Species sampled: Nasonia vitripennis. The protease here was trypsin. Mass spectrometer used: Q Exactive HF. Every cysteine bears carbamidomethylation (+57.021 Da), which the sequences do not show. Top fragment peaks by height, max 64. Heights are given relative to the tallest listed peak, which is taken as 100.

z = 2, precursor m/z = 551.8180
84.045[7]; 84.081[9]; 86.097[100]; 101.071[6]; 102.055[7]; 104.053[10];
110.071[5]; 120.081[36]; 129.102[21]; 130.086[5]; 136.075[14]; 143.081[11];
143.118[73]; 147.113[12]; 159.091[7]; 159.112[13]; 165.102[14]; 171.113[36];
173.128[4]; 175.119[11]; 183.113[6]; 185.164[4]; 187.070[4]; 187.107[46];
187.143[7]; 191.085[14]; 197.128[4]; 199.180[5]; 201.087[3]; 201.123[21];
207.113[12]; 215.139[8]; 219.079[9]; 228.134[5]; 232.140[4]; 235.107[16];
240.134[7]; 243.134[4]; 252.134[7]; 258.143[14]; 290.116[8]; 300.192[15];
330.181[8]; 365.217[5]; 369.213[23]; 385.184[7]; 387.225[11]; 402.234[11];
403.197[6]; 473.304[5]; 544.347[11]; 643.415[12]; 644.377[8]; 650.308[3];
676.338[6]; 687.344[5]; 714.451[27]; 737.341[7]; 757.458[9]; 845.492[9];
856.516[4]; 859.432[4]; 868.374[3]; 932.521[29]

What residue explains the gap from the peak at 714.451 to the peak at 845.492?
Observed 131.041, residue mass 131.040, matched to methionine (M).

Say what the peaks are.
y1 147.113 | y4 473.304 | y5 544.347 | y6 643.415 | y7 714.451 | y8 845.492 | y9 932.521 | b2 171.113 | b3 258.143 | y1-H2O 129.102 | y1-NH3 130.086 | b3-H2O 240.134 | a2 143.118 | int VS-CO 159.112 | int VS 187.107 | int SM-CO 191.085 | int SM 219.079 | int NL 228.134 | int SMA 290.116 | immonium K-NH3 84.081 | immonium L/I 86.097 | immonium M 104.053

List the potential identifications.
AVSMAVANLVK
Confidence: firm, 99%
Close rivals: none

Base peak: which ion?
At m/z 86.097 the ion is immonium L/I, which denotes the immonium ion of leucine or isoleucine.

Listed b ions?
b2 and b3.

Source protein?
Vinculin (A0A7M7QK95), residues 45 to 55 (shared; other genes: 8).

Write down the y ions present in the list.
y1, y4, y5, y6, y7, y8 and y9.